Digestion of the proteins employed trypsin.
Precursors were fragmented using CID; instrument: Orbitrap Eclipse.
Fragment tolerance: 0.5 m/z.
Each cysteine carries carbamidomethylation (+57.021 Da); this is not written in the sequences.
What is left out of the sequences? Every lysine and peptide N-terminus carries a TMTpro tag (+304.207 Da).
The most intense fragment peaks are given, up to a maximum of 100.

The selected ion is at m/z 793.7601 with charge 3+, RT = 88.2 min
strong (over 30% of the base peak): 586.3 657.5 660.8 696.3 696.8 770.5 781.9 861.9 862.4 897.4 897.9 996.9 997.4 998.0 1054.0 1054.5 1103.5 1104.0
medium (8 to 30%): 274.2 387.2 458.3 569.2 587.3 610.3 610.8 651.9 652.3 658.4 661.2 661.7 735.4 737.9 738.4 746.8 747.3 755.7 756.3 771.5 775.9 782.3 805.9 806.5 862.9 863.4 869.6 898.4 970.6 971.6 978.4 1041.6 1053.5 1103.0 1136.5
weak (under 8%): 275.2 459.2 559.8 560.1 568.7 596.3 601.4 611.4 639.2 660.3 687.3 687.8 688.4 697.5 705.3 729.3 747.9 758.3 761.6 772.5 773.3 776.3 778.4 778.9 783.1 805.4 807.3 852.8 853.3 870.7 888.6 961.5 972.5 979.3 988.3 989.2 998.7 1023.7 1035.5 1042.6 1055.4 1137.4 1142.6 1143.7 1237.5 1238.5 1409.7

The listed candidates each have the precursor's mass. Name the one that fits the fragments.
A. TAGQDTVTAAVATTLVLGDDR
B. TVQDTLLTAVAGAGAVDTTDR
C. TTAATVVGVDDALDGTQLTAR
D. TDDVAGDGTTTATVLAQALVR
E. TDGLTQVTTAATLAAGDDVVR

D; TDDVAGDGTTTATVLAQALVR.

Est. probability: 99%
Ions assigned: y2 +VR (274.2); y3 +L (387.2); y4 +A (458.3); y5 +Q (586.3); y6 +A (657.5); y7 +L (770.5); y8 +V (869.6); y9 +T (970.6); y10 +A (1041.6); y11 +T (1142.6); b4 (735.4); b5 +A (806.5); b7 +GD (978.4); b8 +G (1035.5); b9 +T (1136.5); b10 +T (1237.5); b12 +TA (1409.7); b13++ +T (756.3); b14++ +V (805.9); b15++ +L (862.4); b16++ +A (897.9); b18++ +QA (997.4); b19++ +L (1054.0); b20++ +V (1103.5); b10-H2O++ (610.3); b11-H2O++ (660.8); b12-H2O++ (696.3); y4 13C (459.2); y5 13C (587.3); y6 13C (658.4); y7 13C (771.5); y8 13C (870.7); y9 13C (971.6); b7 13C (979.3); y10 13C (1042.6); b9 13C (1137.4); b10 13C (1238.5)